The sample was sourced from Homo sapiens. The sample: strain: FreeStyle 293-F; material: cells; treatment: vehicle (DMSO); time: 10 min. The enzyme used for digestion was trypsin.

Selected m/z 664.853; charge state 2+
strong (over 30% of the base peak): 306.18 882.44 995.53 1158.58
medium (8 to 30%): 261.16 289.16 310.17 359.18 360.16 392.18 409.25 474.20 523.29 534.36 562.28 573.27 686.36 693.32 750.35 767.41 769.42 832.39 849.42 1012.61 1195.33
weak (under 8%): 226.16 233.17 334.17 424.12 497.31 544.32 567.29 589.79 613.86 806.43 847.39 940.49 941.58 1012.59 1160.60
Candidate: [Carbamidomethyl]-IYLDMLNVYK (90%)
PTMs: carbamidomethylation on the N-terminus | Formula: C62H97N13O17S | Share of listed intensity explained: 62% | Backbone bonds with an ion: 8 of 9 | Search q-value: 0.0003 | Measured neutral mass: 1327.691 Da | Order not shown by the fragments: Y9-K10
Peak assignments: 306.18 [a2], 310.17 [y2], 334.17 [b2], 392.18 [internal YLD], 409.25 [y3], 474.20 [internal DMLN], 523.29 [y4], 562.28 [b4], 693.32 [b5], 767.41 [y6], 806.43 [b6], 882.44 [y7], 995.53 [y8], 1158.58 [y9]